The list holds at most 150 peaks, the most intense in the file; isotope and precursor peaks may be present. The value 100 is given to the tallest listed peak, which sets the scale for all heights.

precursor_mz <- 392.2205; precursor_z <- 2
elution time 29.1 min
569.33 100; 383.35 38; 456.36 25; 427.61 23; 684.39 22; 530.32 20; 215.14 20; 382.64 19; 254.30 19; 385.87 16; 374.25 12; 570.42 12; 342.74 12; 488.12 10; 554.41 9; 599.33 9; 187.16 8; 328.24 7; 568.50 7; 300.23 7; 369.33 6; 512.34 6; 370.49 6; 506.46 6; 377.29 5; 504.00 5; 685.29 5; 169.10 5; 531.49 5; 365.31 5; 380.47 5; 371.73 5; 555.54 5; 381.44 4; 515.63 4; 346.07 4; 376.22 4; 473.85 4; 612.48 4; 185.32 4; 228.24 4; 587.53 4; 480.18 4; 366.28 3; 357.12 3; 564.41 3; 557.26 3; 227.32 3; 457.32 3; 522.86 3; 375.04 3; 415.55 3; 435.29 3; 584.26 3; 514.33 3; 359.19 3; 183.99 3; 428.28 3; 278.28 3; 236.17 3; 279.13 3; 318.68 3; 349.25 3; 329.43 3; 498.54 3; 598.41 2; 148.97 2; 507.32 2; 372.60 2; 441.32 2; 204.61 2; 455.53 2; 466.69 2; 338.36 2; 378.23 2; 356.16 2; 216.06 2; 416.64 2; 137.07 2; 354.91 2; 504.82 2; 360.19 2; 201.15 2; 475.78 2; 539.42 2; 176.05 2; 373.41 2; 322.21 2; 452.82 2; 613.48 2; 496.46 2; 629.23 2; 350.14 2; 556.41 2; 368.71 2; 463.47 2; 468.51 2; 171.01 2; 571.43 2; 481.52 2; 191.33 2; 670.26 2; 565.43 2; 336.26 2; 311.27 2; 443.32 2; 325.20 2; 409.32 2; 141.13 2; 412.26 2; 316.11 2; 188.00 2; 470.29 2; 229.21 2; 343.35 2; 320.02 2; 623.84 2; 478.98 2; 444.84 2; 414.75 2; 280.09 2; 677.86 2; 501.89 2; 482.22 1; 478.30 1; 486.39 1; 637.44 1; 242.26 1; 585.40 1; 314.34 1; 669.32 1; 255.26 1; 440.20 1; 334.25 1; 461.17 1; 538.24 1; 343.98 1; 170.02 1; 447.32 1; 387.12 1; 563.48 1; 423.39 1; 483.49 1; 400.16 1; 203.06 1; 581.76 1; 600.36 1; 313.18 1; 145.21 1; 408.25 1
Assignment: VDISDVK[Label:13C(6)15N(2)]
Assignment confidence: high, 99%
Mods: a heavy SILAC label on K7
Theoretical neutral mass: 782.4265 Da
Share of listed intensity explained: 43%
Backbone bonds with an ion: 5 of 6
Protein: Large ribosomal subunit protein eL6 (Rpl6, P47911)
Residues: 209-215
Taxon: Mus musculus
Order not fixed by the main ion series: V6-K7
Ion assignments:
a2: 187.16
b2: 215.14
y2: 254.30
a3: 300.23
b3: 328.24
y6^2: 342.74
y3: 369.33
precursor-H2O^2: 383.35
y4: 456.36
y4 13C: 457.32
b5: 530.32
b5 13C: 531.49
y5: 569.33
y5 13C: 570.42
y6: 684.39
y6 13C: 685.29

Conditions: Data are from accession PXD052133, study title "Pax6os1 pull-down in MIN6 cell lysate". The biological source of the sample is Mus musculus. Sample details: strain: MIN6; material: cell lysate; treatment: RNA pull-down; bait: Pax6os1 (heavy) mixed with Slc16a1 3' UTR control (light). The digest was prepared with trypsin. Instrument = Orbitrap Fusion; fragmentation = CID. Fragment tolerance: 0.5 m/z.